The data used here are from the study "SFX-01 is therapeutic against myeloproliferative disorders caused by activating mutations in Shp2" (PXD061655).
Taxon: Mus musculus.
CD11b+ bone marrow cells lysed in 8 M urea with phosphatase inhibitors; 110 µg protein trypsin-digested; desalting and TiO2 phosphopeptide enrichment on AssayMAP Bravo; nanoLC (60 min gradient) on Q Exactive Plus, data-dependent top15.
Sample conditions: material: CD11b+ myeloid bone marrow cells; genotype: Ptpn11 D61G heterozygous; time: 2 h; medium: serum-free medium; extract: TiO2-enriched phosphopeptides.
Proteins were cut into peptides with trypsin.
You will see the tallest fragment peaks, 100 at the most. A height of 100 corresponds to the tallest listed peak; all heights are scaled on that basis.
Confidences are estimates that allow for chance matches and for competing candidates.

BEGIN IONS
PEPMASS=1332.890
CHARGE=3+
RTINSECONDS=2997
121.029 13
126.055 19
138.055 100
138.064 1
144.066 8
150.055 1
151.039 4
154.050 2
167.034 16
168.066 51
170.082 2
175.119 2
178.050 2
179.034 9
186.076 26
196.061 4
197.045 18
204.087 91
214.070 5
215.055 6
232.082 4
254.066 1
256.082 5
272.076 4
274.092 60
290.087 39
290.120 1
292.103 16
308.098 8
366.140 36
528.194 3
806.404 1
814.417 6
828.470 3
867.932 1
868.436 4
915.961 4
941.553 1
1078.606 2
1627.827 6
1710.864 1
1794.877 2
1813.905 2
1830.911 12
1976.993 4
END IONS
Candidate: N[Glycan:HexNAc4Hex5Fuc1NeuAc1NeuGc1]SSNFHLNQLQGLR as its M+2 isotope (90%)
PTMs: an N-glycan of composition HexNAc4Hex5Fuc1NeuAc1NeuGc1 on N1
Elemental formula: C159H256N30O88
Intensity explained: 79%
Cleavages seen: 4 of 13
Organism: Mus musculus
Stretches of unproven order: N1-F5, N8-L13
Matched peaks: 138.055 [HexNAc fragment oxonium], 144.066 [HexNAc fragment oxonium], 168.066 [HexNAc-2H2O oxonium], 175.119 [y1], 186.076 [HexNAc-H2O oxonium], 204.087 [HexNAc oxonium], 274.092 [NeuAc-H2O oxonium], 290.087 [NeuGc-H2O oxonium], 292.103 [NeuAc oxonium], 308.098 [NeuGc oxonium], 366.140 [HexHexNAc oxonium], 528.194 [Hex2HexNAc oxonium], 814.417 [Y0++], 828.470 [y7], 915.961 [Y1++], 941.553 [y8], 1078.606 [y9], 1627.827 [Y0], 1830.911 [Y1], 1976.993 [Y1+Fuc]